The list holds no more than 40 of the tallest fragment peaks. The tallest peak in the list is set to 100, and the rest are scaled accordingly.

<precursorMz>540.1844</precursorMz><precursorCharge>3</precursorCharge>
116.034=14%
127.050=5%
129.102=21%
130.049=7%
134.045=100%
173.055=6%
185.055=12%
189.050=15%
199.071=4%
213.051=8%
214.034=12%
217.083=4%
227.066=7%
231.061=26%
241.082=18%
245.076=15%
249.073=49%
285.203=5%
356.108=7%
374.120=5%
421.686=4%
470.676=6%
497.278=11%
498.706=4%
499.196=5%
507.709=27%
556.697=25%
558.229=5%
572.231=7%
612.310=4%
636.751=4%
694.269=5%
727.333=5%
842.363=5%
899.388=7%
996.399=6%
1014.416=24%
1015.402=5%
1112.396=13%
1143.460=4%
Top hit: KRET(ph)DDDGDEEDD (99%)
Modified residues: phosphorylation on T4; Elemental formula: C57H88N17O36P; Theoretical neutral mass: 1617.5315 Da; Intensity explained: 76%; Measured neutral mass: 1617.531 Da; Stretches of unproven order: K1-R2, E3-D7
Assignments: 134.05 y1; 249.07 y2; 285.20 b2; 470.68 b7²⁺; 499.20 b8²⁺; 1112.40 b9; 556.70 b9²⁺; 116.03 y1-H2O; 231.06 y2-H2O; 497.28 b4-H3PO4; 612.31 b5-H3PO4; 727.33 b6-H3PO4; 842.36 b7-H3PO4; 421.69 b7-H3PO4²⁺; 899.39 b8-H3PO4; 1014.42 b9-H3PO4; 507.71 b9-H3PO4²⁺; 1143.46 b10-H3PO4; 572.23 b10-H3PO4²⁺; 636.75 b11-H3PO4²⁺; 694.27 b12-H3PO4²⁺; 173.06 int DG; 217.08 int DE-CO; 227.07 int DE-H2O; 245.08 int DE; 356.11 int DEE-H2O; 374.12 int DEE

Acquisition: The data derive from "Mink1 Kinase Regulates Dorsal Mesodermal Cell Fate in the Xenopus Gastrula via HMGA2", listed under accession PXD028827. The sample derives from Xenopus tropicalis. Embryos lysed in RIPA buffer with protease and phosphatase inhibitors, soluble fraction kept, Bradford quantification; peptides split into enriched and flow-through fractions; LC-MS/MS on Orbitrap. Conditions of this sample: material: whole embryo lysate, soluble fraction; genotype: mink1 crispant; treatment: Cas9 with mink1 sgRNA injection; time: stage 10. Acquired on LTQ Orbitrap Elite.